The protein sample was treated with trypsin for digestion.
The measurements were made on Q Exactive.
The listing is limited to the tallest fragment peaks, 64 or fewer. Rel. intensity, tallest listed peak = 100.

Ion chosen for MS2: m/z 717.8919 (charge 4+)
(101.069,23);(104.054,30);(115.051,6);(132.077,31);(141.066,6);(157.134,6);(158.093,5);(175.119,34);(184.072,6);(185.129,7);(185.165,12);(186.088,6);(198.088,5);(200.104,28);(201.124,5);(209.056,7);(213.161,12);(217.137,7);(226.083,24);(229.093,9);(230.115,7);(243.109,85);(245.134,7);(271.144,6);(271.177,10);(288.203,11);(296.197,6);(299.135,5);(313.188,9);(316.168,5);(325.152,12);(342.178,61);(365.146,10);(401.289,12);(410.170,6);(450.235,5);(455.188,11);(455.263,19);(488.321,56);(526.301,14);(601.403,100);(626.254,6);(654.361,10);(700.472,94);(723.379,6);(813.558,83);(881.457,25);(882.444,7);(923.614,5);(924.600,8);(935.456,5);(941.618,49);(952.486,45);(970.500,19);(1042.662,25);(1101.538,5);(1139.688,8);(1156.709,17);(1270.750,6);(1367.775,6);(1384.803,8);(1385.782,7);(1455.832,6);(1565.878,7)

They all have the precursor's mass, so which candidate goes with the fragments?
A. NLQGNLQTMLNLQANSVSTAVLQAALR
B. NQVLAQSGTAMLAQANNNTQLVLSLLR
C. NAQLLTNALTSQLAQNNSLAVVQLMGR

The answer is NQVLAQSGTAMLAQANNNTQLVLSLLR, option B.

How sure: very high, 99%
What each peak is: y1 (175.119); y2 (288.203); y3 (401.289); y4 (488.321); y5 (601.403); y6 (700.472); y7 (813.558); y8 (941.618); y9 (1042.662); y10 (1156.709); y11 (1270.750); y12 (1384.803); y13 (1455.832); b2 (243.109); b3 (342.178); b4 (455.263); b5 (526.301); b6 (654.361); b10 (970.500); b11 (1101.538); y1-NH3 (158.093); y2-NH3 (271.177); y8-H2O (923.614); y10-NH3 (1139.688); y12-NH3 (1367.775); y14-H2O (1565.878); b2-NH3 (226.083); b3-NH3 (325.152); b7-H2O (723.379); b9-H2O (881.457); b10-H2O (952.486); LA-CO internal (157.134); LA internal (185.129); VL-CO internal (185.165); AN internal (186.088); AQ internal (200.104); LS internal (201.124); VL internal (213.161); ML-CO internal (217.137); NN internal (229.093); TQ internal (230.115); ML internal (245.134); LAQ internal (313.188); AML internal (316.168); immonium M (104.054)